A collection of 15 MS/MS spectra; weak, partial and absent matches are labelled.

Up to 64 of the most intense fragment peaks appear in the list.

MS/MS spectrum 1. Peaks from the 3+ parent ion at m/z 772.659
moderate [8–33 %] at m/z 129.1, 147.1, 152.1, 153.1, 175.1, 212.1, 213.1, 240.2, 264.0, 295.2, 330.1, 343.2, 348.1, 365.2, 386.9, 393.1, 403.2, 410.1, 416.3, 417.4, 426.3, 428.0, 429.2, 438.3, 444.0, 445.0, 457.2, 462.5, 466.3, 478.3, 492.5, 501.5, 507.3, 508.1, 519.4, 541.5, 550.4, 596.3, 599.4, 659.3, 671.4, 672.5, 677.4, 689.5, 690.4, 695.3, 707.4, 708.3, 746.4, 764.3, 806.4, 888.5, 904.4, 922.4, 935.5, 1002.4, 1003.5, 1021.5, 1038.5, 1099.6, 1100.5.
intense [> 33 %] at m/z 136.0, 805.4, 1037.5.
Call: EKS(ph)PPDQSAVPNT(ph)PPST(ph)PVK (prob. 0.65); or EKS(ph)PPDQSAVPNT(ph)PPS(ph)TPVK (prob. 0.20); or EKSPPDQS(ph)AVPNT(ph)PPST(ph)PVK (prob. 0.10)
The peaks do not settle the modification site.
Species: Mus musculus
What each peak is, assuming the first: y1-H2O at 129.1, y1 at 147.1, b2-H2O at 240.2, y3 at 343.2, y4-H3PO4 or b8-H3PO4 2+ at 426.3, y10 2+ at 599.4, y7-H3PO4 or b13-H3PO4 2+ at 707.4, y6 at 708.3, b7-H3PO4 at 764.3, y7 at 805.4, y7 isotope at 806.4, b9-H3PO4 at 922.4, y9-H3PO4 or b9-H2O at 1002.4, b9-NH3 at 1003.5, y10-H3PO4 at 1099.6, y9 at 1100.5

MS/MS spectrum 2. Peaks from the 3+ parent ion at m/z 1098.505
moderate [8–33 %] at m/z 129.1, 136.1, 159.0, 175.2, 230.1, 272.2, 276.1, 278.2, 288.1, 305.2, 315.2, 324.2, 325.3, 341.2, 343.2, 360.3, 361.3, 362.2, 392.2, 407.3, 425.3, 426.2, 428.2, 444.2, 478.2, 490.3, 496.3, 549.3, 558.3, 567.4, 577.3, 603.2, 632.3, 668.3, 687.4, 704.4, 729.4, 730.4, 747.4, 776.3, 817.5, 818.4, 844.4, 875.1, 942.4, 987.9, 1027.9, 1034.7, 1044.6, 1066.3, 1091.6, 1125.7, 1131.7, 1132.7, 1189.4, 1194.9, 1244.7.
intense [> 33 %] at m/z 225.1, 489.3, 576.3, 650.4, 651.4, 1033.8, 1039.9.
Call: HSVTAAT(ph)PPPS(ph)PTSGESGDLLSNLLQSPSSAK (prob. 0.70); or HSVTAATPPPS(ph)PTS(ph)GESGDLLSNLLQSPSSAK (prob. 0.05); or HSVTAATPPPS(ph)PTSGES(ph)GDLLSNLLQSPSSAK (prob. 0.05)
The peaks do not settle the modification site.
What each peak is, assuming the first: y1-H2O at 129.1, b2 at 225.1, y3 at 305.2, b3 at 324.2, y4 at 392.2, b4-H2O at 407.3, b4 at 425.3, y5 at 489.3, y5 isotope at 490.3, b5 at 496.3, b6-H2O at 549.3, y6-H2O at 558.3, b6 at 567.4, y6 at 576.3, y6 isotope at 577.3, b7-H3PO4 at 650.4, b7-H3PO4 isotope at 651.4, y7-NH3 at 687.4, y7 at 704.4, b8-H3PO4 at 747.4, y8 at 817.5, y8 isotope at 818.4, b9-H3PO4 at 844.4, b9 at 942.4, y10 at 1044.6, b22 2+ at 1125.7, y11 at 1131.7, y11 isotope at 1132.7, y12 at 1244.7

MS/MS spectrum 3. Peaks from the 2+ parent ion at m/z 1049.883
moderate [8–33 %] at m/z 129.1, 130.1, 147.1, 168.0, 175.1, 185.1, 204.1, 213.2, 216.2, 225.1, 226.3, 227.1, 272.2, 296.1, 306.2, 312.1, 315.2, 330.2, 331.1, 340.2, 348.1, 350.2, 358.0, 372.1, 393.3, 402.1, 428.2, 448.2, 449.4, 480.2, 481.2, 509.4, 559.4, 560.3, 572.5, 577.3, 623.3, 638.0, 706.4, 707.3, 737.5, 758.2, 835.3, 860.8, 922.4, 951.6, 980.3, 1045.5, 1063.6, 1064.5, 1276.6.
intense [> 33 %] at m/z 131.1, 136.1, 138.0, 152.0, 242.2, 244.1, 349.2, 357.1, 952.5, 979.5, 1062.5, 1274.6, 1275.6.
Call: unassigned

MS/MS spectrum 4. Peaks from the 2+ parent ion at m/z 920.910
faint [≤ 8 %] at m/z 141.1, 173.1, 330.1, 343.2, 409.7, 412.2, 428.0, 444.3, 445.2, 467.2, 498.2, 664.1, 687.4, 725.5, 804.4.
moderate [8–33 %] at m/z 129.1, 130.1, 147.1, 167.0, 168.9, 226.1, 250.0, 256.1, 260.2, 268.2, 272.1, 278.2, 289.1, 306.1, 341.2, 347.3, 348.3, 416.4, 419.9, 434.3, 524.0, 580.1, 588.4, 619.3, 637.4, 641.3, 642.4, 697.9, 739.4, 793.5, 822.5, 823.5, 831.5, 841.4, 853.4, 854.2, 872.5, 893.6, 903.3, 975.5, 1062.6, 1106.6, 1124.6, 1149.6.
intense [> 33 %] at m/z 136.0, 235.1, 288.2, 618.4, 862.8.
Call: no confident match

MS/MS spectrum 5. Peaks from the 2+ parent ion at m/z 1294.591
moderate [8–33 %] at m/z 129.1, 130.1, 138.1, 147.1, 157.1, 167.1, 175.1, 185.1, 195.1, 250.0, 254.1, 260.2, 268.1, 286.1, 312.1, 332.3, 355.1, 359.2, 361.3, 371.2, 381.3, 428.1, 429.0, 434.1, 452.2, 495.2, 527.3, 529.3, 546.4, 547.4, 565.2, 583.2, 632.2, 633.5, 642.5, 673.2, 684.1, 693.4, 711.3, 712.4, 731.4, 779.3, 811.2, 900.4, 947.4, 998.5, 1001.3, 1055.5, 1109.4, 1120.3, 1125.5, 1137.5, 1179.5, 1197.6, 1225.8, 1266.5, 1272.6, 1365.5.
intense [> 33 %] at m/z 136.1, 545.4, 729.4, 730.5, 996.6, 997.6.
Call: S(ph)PGSGSQSSGWHEVEPGLPSPSTLK (prob. 0.65); or SPGS(ph)GSQSSGWHEVEPGLPSPSTLK (prob. 0.10); or SPGSGSQSS(ph)GWHEVEPGLPSPSTLK (prob. 0.10); or SPGSGS(ph)QSSGWHEVEPGLPSPSTLK (prob. 0.10)
The peaks do not settle the modification site.
Species: Mus musculus
What each peak is, assuming the first: y1-H2O at 129.1, y1 at 147.1, b2-H3PO4 at 167.1, y2 at 260.2, y3 at 361.3, y5 at 545.4, y5 isotope at 546.4, b7-H3PO4 at 583.2, y6 at 632.2, y7 at 729.4, y7 isotope at 730.5, y10 at 996.6, y10 isotope at 997.6, b12-H3PO4 at 1137.5, b13-H3PO4 at 1266.5, b14-H3PO4 at 1365.5

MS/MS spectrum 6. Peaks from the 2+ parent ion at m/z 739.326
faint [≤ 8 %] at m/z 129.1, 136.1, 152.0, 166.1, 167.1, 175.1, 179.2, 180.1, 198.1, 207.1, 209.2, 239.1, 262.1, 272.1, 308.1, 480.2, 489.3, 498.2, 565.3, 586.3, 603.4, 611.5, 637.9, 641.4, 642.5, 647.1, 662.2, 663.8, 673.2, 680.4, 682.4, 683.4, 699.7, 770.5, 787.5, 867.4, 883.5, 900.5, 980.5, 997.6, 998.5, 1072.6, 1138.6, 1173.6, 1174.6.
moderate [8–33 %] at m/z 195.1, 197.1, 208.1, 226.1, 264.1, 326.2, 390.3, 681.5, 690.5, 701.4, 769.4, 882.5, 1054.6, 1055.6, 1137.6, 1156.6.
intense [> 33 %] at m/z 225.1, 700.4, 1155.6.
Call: SHTGDLS(ph)PNVQSR (prob. 0.99)
Molecular formula: C56H93N20O25P; Monoisotopic mass: 1476.6358 Da; Species: Mus musculus; Order not fixed by the main ion series: S1-H2, G4-D5, P8-N9
What each peak is: y1 at 175.1, a2 at 197.1, b2-H2O at 207.1, b2 at 225.1, y2 at 262.1, b3-H2O at 308.1, b3 at 326.2, y3 at 390.3, b5-H2O at 480.2, y4 at 489.3, b5 at 498.2, y5-NH3 at 586.3, b7-H3PO4 at 680.4, y6-NH3 at 683.4, parent-H3PO4 2+ at 690.5, y6 at 700.4, y6 isotope at 701.4, y7-H3PO4 at 769.4, y7-H3PO4 isotope at 770.5, y7 at 867.4, y8-H3PO4 at 882.5, y8-H3PO4 isotope at 883.5, y8 at 980.5, y9-H3PO4 at 997.6, y9-H3PO4 isotope at 998.5, y10-H3PO4 at 1054.6, y10-H3PO4 isotope at 1055.6, y11-H3PO4 at 1155.6, y11-H3PO4 isotope at 1156.6

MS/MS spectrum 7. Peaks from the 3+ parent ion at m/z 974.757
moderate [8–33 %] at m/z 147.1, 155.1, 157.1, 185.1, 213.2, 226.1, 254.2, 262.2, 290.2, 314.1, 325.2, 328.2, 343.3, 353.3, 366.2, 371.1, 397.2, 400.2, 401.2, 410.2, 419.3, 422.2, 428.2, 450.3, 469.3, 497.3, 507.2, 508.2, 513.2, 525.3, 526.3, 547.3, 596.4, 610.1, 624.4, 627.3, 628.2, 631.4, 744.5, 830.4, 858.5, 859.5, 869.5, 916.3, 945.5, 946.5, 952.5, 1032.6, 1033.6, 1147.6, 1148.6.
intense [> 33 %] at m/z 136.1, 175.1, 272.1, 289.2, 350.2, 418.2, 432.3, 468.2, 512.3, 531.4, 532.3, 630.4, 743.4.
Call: LTGPSSVGPGPT(ph)DPDSDDDSSDLVIENR (prob. 0.40); or LTGPSSVGPGPTDPDS(ph)DDDSSDLVIENR (prob. 0.30); or LTGPSS(ph)VGPGPTDPDSDDDSSDLVIENR (prob. 0.15); or LTGPS(ph)SVGPGPTDPDSDDDSSDLVIENR (prob. 0.05)
The peaks do not settle the modification site.
Species: Mus musculus
What each peak is, assuming the first: y1-H2O at 157.1, y1 at 175.1, b3-H2O at 254.2, b3 at 272.1, y2 at 289.2, y3-H2O at 400.2, y3-NH3 at 401.2, y3 at 418.2, b6-H2O at 525.3, y4 at 531.4, y4 isotope at 532.3, b7-H2O at 624.4, y5 at 630.4, y6 at 743.4, y6 isotope at 744.5, y7 at 858.5, y8 at 945.5, y9 at 1032.6, y10 or b24-H3PO4 2+ at 1147.6

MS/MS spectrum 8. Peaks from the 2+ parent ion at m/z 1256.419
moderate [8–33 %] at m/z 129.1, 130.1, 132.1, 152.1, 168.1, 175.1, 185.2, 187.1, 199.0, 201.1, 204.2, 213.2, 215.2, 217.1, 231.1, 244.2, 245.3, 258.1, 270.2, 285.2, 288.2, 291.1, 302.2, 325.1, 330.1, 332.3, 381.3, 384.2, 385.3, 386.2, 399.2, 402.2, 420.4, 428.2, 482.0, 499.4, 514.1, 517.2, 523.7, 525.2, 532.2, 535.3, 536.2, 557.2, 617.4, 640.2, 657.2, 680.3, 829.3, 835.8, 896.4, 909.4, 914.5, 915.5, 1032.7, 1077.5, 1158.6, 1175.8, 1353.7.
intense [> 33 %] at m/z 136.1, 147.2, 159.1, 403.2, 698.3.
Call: none found

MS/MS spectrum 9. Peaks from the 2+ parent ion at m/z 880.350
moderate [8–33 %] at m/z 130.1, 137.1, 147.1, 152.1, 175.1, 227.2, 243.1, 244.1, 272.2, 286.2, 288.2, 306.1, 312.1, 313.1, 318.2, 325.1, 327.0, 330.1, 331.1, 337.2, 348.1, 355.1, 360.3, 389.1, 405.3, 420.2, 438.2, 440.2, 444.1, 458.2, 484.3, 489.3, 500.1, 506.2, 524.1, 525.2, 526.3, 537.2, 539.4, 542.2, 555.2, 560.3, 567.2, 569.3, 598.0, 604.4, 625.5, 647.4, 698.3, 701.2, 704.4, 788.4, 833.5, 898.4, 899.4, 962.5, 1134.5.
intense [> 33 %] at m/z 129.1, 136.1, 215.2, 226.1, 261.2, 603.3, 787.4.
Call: LETS(ph)DGDEEGSAEVNK (prob. 0.50); or LET(ph)SDGDEEGSAEVNK (prob. 0.50)
The peaks do not settle the modification site.
Species: Mus musculus
What each peak is, assuming the first: y1-H2O at 129.1, y1 at 147.1, a2 at 215.2, b2 at 243.1, y2 at 261.2, y3 at 360.3, y4 at 489.3, y10 2+ at 539.4, y5 at 560.3, y12 2+ at 625.5, y6 at 647.4, y7 at 704.4, y8 at 833.5, y9 at 962.5, y11 at 1134.5

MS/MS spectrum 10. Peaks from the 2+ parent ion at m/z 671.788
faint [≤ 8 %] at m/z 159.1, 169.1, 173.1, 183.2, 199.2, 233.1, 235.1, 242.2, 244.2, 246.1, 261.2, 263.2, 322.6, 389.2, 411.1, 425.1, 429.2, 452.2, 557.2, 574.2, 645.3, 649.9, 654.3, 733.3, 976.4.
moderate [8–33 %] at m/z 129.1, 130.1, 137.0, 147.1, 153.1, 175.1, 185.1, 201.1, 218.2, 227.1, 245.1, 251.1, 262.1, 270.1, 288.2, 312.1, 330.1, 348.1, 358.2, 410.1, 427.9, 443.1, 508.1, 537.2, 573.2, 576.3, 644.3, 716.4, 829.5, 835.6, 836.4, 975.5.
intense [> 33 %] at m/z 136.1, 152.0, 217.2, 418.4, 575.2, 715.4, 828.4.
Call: GDPFLAS(ph)PTSDR (prob. 0.99)
Molecular formula: C54H84N15O23P; Monoisotopic mass: 1341.5602 Da; Species: Mus musculus; Order not fixed by the main ion series: G1-D2, F4-S7, P8-D11
What each peak is: b2 at 173.1, y1 at 175.1, a3 at 242.2, b3 at 270.1, y7-H3PO4 2+ at 358.2, a4 at 389.2, y9 2+ or y10-H3PO4 2+ at 537.2, y5-H2O at 557.2, y5 at 575.2, y5 isotope at 576.3, y6-H3PO4 at 644.3, y6-H3PO4 isotope at 645.3, y7-H3PO4 at 715.4, y7-H3PO4 isotope at 716.4, y8-H3PO4 at 828.4, y8-H3PO4 isotope at 829.5, y9-H3PO4 at 975.5, y9-H3PO4 isotope at 976.4

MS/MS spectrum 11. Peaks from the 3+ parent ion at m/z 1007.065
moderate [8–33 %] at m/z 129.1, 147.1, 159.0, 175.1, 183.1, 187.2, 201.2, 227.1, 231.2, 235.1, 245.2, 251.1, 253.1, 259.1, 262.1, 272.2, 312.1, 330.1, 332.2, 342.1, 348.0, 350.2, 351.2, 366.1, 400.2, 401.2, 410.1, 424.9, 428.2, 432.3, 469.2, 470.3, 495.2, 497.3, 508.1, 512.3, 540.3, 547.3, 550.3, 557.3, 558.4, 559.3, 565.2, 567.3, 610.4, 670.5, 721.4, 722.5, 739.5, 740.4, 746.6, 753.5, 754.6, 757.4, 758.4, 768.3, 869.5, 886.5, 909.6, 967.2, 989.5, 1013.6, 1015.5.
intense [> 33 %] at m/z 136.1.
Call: DHFPIEEAEEEDTS(ph)S(ph)QEESISPTPR (prob. 0.40); or DHFPIEEAEEEDT(ph)S(ph)SQEESISPTPR (prob. 0.30); or DHFPIEEAEEEDT(ph)SS(ph)QEESISPTPR (prob. 0.25)
The peaks do not settle the modification site.
Species: Mus musculus
What each peak is, assuming the first: y1 at 175.1, y3 2+ at 187.2, b2-H2O at 235.1, b2 at 253.1, y2 at 272.2, b3 at 400.2, a4 at 469.2, y4 at 470.3, b4 at 497.3, y5-NH3 at 540.3, y5 at 557.3, b5 at 610.4, y6 at 670.5, b12 2+ or b6-H2O at 721.4, y7 at 757.4, y8 at 886.5, y9 at 1015.5

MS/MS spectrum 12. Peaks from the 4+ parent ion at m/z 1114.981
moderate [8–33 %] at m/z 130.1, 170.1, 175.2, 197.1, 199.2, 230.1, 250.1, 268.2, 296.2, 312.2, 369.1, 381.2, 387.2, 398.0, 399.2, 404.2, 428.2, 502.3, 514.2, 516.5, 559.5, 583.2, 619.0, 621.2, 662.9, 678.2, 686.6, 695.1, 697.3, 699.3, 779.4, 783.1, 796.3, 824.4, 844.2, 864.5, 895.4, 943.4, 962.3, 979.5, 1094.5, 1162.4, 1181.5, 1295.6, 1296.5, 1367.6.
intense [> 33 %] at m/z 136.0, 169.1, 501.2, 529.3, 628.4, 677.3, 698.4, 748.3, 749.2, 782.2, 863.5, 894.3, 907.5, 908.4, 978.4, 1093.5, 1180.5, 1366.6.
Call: no reliable match

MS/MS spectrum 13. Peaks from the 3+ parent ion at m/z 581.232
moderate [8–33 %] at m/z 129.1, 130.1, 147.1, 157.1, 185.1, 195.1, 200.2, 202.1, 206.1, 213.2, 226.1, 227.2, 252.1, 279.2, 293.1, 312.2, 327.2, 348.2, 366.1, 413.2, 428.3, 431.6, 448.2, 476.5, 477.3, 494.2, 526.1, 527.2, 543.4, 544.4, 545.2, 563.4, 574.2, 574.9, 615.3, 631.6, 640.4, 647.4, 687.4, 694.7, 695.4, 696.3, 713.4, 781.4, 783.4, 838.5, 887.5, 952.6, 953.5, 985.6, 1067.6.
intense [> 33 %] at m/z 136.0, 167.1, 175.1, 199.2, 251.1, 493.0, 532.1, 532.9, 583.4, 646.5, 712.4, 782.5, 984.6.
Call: MFSNPDNGS(ph)PAMTHR (prob. 0.99)
Molecular formula: C68H105N22O26PS2; Monoisotopic mass: 1740.6749 Da; Species: Mus musculus; Order not fixed by the main ion series: M1-F2, N4-P5, D6-S9
What each peak is: y1 at 175.1, a2 at 251.1, b2 at 279.2, y2 at 312.2, b3-H2O at 348.2, b3 at 366.1, y3 at 413.2, y4-NH3 at 527.2, y4 at 544.4, y4 isotope at 545.2, y10 2+ at 583.4, y5 at 615.3, y6-NH3 at 695.4, y6-NH3 isotope at 696.3, y6 at 712.4, y6 isotope at 713.4, y7-H3PO4 at 781.4, y8-H3PO4 at 838.5, y9-H3PO4 at 952.6, y9-H3PO4 isotope at 953.5

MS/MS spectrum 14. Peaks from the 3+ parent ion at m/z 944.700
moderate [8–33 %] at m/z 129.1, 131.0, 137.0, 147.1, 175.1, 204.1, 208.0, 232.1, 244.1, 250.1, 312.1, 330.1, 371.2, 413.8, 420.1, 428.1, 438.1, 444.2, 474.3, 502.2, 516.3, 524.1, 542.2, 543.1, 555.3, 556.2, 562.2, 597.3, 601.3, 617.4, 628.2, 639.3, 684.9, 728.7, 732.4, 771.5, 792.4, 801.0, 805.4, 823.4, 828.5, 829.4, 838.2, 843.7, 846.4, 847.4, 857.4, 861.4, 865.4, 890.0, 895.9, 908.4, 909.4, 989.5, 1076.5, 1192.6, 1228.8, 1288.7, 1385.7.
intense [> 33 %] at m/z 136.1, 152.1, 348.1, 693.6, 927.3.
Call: no confident match

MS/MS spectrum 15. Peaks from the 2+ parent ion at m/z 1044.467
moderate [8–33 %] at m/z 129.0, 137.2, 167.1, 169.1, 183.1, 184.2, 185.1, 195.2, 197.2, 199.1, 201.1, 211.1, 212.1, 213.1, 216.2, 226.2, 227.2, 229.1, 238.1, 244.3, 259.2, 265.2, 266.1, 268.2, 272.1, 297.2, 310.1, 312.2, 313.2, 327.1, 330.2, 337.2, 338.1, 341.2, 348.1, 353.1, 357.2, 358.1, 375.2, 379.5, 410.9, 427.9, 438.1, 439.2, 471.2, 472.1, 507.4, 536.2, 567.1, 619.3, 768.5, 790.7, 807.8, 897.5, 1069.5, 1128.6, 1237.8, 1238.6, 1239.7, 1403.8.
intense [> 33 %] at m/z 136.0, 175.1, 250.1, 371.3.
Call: not identified

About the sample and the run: Derived from Mus musculus. Recorded on Orbitrap Fusion Lumos. Fragment masses are of low resolution, good to about 0.5 m/z.